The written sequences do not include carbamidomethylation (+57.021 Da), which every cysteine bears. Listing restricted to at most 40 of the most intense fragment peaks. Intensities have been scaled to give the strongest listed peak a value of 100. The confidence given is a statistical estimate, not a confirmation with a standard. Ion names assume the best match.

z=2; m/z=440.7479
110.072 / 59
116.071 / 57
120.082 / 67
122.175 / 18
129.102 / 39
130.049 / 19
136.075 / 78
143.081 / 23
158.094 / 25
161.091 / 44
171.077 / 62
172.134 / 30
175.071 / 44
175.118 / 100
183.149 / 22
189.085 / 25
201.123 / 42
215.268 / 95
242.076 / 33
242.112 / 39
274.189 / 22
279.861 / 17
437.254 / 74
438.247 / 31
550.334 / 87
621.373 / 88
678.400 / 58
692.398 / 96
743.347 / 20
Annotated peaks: 175.118 y1 | 692.398 y6 | 621.373 y5 | 550.334 y4 | 136.075 imm. Y | 437.254 y3 | 171.077 b2-H2O | 161.091 a2 | 242.112 b3-H2O | 189.085 b2 | 158.094 y1-NH3 | 143.081 int AA | 274.189 y2
Plausible peptides: {"STAALYVR": "very high, 99%"}
Modifications: none
Elemental formula: C39H65N11O12
Share of listed intensity explained: 54%
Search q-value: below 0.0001
Neutral mass: 879.481 Da
Order taken from the database: S1-T2

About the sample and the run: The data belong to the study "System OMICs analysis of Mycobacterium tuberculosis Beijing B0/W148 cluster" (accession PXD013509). Organism: Mycobacterium tuberculosis. Cells grown statically in Middlebrook 7H9 with OADC, bead-beating lysis, SDS/DTT, 1D SDS-PAGE, in-gel trypsin digestion (fractionated or total load), C18 cleanup; nano-LC C18 with Q Exactive HF, data-dependent top-25 HCD. Sample conditions: material: cells; medium: Middlebrook 7H9 with OADC; extract: whole-cell lysate, in-gel trypsin digest. Enzyme used for proteolysis: trypsin.